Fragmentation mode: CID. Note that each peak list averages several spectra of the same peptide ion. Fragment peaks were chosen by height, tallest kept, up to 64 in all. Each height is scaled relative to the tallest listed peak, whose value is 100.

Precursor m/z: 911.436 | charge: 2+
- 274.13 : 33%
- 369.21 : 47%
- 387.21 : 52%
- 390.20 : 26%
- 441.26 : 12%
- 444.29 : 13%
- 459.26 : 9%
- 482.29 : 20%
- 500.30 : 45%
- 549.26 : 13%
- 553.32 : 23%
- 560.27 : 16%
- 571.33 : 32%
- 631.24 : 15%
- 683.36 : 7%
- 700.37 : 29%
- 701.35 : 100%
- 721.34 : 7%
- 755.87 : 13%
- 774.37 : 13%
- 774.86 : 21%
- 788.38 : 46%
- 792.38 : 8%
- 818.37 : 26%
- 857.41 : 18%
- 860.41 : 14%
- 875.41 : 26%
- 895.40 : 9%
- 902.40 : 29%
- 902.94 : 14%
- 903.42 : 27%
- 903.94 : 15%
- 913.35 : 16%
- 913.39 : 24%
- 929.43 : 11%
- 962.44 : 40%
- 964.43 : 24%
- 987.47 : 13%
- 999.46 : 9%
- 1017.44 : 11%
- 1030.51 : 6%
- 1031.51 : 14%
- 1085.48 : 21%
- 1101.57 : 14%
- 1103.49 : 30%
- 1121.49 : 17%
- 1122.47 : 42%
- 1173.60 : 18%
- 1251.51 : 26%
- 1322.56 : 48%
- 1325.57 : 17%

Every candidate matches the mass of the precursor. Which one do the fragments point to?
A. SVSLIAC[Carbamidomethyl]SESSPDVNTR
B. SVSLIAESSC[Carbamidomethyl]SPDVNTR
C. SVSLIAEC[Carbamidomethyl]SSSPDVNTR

The answer is C, SVSLIAEC[Carbamidomethyl]SSSPDVNTR. Compare the matched b and y ions: 13 for A, 14 for B and 17 for C.

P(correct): 99%
Identified fragments: 274.13 [b3], 369.21 [b4-H2O], 387.21 [b4], 390.20 [y3], 482.29 [b5-H2O], 500.30 [b5], 553.32 [b6-H2O], 571.33 [b6], 700.37 [b7], 701.35 [y6], 774.86 [y14(2+)], 788.38 [y7], 818.37 [y15(2+)], 857.41 [y8-H2O], 860.41 [b8], 875.41 [y8], 902.40 [prec-H2O(2+)], 929.43 [b9-H2O], 962.44 [y9], 1103.49 [b11-H2O], 1121.49 [b11], 1122.47 [y10], 1251.51 [y11], 1322.56 [y12]